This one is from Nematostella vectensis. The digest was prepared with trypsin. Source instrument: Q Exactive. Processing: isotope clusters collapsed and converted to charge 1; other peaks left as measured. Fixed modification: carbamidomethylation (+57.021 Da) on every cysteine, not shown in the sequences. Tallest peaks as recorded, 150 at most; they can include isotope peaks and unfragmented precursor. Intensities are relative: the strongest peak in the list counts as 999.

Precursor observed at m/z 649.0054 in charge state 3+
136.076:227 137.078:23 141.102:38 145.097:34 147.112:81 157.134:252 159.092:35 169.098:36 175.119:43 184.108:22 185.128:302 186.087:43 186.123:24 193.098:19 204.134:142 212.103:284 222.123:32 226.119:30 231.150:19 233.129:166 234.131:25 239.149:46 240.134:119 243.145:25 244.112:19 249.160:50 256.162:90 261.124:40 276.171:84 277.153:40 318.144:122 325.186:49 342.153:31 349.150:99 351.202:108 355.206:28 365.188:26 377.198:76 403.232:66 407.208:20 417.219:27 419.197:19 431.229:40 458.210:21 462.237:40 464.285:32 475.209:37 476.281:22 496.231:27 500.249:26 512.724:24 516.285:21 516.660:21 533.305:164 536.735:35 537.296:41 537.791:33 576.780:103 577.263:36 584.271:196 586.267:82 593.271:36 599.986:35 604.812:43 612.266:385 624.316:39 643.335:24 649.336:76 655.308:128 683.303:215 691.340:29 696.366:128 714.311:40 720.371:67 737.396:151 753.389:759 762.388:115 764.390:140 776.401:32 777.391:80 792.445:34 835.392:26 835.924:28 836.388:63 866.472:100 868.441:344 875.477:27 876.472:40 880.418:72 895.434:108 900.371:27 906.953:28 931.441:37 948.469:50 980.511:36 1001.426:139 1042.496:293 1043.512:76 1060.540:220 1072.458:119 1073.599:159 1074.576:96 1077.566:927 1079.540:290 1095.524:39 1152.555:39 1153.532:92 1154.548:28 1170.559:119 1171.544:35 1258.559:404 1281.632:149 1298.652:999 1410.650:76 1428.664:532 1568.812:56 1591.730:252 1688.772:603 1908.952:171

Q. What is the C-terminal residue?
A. Lysine, symbol K.

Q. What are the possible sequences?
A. FKGQYLMPNIGYGSNKK (firm, 99%)

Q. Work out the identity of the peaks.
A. 136.076 Y immonium, 137.078 Y immonium M+1, 147.112 y1, 222.123 b4-H2O^2, 276.171 b2, 325.186 internal-PNI, 349.150 internal-GQY, 377.198 y7^2, 462.237 internal-GQYL, 476.281 y4, 516.285 y5-NH3, 533.305 y5, 599.986 y16^3, 604.812 y11^2, 624.316 b5, 643.335 prec-NH3^3, 696.366 y6, 720.371 b6-NH3, 737.396 b6, 753.389 y7, 866.472 y8, 868.441 b7, 948.469 b8-NH3, 980.511 y9, 1060.540 y10-NH3, 1077.566 y10, 1079.540 b9